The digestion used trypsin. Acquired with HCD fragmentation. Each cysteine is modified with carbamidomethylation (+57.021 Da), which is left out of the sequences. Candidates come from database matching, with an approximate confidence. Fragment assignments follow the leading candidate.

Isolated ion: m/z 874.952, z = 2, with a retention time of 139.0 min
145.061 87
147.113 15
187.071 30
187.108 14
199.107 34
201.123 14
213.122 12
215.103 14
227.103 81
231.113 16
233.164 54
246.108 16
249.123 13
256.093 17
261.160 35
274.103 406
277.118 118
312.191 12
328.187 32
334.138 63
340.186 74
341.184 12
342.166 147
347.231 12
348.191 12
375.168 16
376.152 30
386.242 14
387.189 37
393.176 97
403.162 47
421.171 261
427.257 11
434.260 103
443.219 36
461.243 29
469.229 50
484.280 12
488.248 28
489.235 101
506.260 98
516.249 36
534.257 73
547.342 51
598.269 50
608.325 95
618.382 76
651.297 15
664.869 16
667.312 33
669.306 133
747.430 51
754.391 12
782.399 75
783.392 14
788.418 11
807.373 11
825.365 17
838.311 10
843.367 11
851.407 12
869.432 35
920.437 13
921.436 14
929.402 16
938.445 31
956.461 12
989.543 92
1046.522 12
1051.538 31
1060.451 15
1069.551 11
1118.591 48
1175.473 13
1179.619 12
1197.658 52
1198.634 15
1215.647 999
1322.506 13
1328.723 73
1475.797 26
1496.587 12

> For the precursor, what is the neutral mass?
1747.889 Da, which is the difference m/z − 1.00728 multiplied by 2.

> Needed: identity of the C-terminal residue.
Lysine, symbol K.

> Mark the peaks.
145.061: b2 | 147.113: y1 | 187.071: internal GE | 199.107: internal PE-CO | 201.123: internal IS | 227.103: internal PE | 233.164: internal FL-CO | 246.108: a3 | 249.123: internal EF-CO | 256.093: b3-H2O | 261.160: internal FL | 274.103: b3 | 277.118: internal EF | 334.138: internal GEF | 340.186: internal LPE | 347.231: y3 | 393.176: a4 | 403.162: b4-H2O | 421.171: b4 | 434.260: y4 | 469.229: internal PEIE | 506.260: a5 | 516.249: b5-H2O | 534.257: b5 | 547.342: y5 | 598.269: internal PEIEE | 608.325: y11++ | 618.382: y6 | 664.869: y12++ | 669.306: internal PEIEEA | 747.430: y7 | 989.543: y9 | 1118.591: y10 | 1215.647: y11 | 1328.723: y12 | 1475.797: y13

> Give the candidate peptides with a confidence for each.
SGEFLPEIEEAISSLK
Certainty: 0.99
Other contenders: none